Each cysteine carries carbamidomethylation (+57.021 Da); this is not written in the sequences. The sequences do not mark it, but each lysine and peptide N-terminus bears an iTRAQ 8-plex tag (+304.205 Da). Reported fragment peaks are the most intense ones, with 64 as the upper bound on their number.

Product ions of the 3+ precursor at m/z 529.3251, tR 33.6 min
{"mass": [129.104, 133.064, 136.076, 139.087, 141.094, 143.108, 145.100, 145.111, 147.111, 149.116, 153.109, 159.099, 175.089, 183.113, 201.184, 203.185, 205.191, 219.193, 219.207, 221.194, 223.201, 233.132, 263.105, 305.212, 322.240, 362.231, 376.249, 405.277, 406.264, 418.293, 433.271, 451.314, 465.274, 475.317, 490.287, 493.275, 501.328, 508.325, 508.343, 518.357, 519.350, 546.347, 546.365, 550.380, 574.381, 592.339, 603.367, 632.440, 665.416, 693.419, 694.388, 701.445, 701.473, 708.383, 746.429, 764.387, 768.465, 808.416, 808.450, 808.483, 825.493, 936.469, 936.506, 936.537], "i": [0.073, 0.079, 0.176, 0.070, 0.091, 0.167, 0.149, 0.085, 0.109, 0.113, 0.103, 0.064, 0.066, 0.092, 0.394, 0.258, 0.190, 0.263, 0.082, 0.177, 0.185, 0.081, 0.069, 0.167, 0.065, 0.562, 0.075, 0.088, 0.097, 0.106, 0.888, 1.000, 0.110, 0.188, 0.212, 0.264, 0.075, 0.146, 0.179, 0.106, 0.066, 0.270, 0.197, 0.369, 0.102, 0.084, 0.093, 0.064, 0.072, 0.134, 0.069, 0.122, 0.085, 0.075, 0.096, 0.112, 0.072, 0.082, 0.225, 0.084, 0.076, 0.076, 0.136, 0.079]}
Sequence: TLLSVPGYK
Est. probability: 75%
Alternative assignments: something else (25%)
Precursor neutral mass: 1584.953 Da
Fragment ions:
* 136.076 = imm. Y
* 406.264 = b1
* 519.350 = b2
* 632.440 = b3
* 768.465 = y4

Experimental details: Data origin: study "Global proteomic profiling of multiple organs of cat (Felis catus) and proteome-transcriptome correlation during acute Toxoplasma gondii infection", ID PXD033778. Species sampled: Felis catus. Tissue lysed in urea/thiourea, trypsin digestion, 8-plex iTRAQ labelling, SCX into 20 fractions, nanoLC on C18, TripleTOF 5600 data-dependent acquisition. Experimental condition: time: 7 days post-infection. Proteolysis was carried out with trypsin. Note that the instrument was TripleTOF 5600.